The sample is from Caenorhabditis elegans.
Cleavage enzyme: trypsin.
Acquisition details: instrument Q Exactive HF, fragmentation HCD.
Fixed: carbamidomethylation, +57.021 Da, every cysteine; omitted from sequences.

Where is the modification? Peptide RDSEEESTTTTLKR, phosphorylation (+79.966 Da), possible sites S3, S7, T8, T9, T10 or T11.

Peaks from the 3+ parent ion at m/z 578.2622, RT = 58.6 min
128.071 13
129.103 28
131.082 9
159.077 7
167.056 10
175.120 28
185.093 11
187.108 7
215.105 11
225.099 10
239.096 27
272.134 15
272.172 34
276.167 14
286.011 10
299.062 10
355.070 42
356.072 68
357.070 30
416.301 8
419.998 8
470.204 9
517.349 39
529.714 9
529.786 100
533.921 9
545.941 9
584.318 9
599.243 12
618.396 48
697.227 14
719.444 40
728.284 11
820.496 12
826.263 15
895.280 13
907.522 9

The position is S3, as in RDS(ph)EEESTTTTLKR. When tested against b5 at 697.227, b6 at 826.263 and y8 at 907.522, the placement at S3 holds and the placement at S7 does not. Looking at b5 at 697.227, y7 at 820.496 and b6 at 826.263, the match is with S3, not with T8. With the modification on S3 there is a fit to b5 at 697.227, y6 at 719.444 and b6 at 826.263; with it on T9 there is not.

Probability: 99%
Annotation: 175.120 y1; 272.134 b2; 416.301 y3; 470.204 b4-H3PO4; 517.349 y4; 599.243 b5-H3PO4; 618.396 y5; 697.227 b5; 719.444 y6; 728.284 b6-H3PO4; 820.496 y7; 826.263 b6; 895.280 b7-H2O; 907.522 y8